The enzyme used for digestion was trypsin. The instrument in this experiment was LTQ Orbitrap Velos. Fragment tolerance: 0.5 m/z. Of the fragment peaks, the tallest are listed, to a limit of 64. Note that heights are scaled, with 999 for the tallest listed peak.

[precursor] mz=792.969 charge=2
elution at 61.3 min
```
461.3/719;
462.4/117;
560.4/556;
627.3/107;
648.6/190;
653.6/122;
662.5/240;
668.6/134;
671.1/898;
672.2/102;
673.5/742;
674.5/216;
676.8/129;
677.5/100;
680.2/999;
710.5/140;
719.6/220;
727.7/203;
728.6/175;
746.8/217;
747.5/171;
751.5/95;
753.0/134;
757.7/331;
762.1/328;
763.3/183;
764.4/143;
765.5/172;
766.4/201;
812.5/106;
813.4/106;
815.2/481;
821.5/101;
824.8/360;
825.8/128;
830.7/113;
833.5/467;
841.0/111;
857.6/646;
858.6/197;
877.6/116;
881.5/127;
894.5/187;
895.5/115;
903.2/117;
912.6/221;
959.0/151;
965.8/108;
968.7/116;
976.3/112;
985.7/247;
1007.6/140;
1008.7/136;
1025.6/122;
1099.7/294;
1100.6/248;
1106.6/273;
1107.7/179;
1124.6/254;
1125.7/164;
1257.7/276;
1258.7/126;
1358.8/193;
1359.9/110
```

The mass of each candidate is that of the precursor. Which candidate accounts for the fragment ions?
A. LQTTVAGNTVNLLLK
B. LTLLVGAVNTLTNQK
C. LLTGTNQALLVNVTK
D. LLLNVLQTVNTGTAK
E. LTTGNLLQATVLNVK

C, i.e. LLTGTNQALLVNVTK. A count of matched b and y ions gives 4 for A, 3 for B, 13 for C, 3 for D and 3 for E.

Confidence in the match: 99%
Peak assignments:
y4 461.3
y4 iso1 462.4
y5 560.4
y6 673.5
y6 iso1 674.5
y13++ 680.2
b7-H2O 710.5
y8 857.6
y8 iso1 858.6
b9-H2O 894.5
b9 912.6
y9 985.7
b10-H2O 1007.6
b10 1025.6
y10 1099.7
y10 iso1 1100.6
b11-H2O 1106.6
b11 1124.6
b11 iso1 1125.7
y12 1257.7
y12 iso1 1258.7
y13 1358.8
y13 iso1 1359.9